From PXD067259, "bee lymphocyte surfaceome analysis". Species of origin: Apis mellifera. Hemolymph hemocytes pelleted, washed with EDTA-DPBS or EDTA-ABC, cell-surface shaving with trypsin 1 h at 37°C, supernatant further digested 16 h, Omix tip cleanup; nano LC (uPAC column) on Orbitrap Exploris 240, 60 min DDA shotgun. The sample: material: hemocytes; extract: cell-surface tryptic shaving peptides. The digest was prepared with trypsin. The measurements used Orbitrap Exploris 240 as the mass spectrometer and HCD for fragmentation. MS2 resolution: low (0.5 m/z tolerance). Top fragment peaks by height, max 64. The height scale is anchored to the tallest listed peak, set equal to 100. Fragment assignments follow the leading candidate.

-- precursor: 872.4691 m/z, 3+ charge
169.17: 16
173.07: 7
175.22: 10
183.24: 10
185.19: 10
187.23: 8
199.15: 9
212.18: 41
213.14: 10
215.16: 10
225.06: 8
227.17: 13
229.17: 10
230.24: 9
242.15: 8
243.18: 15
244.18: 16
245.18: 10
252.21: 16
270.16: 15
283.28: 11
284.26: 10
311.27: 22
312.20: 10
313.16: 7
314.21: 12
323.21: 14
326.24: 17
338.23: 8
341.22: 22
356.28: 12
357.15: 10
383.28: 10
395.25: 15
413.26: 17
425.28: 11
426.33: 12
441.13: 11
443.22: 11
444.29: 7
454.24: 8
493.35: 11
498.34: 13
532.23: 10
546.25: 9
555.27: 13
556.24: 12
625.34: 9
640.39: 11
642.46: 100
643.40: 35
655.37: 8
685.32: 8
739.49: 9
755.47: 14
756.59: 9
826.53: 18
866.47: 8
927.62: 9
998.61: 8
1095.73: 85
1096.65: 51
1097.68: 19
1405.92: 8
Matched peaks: 175.22: y1 +R, 187.23: y3 2+ +PT, 642.46: y6 +PTA, 755.47: y7 +I, 826.53: y8 +A, 927.62: y9 +T, 998.61: y10 +A, 1095.73: y11 +P, 1405.92: y14 +PNV, 243.18: b2 +EL, 356.28: b3 +L, 413.26: b4 +G, 655.37: b6 +IE, 426.33: y4-H2O, 625.34: y6-NH3, 338.23: b3-H2O, 395.25: b4-H2O, 215.16: a2, 498.34: a5, 866.47: p-H2O 3+, 643.40: y6 isotope, 756.59: y7 isotope, 1096.65: y11 isotope
Rank 1: ELLGIEPTDELPNVPATAIPTAPTR
Confidence in the match: 99%
Elemental formula: C116H191N29O39 | Monoisotopic mass: 2614.3854 Da | Cleavages seen: 13 of 24 | Observed mass: 2614.385 Da | Order not shown by the fragments: E1-L2, I5-E6, P7-L11, P12-V14, P20-A22, P23-T24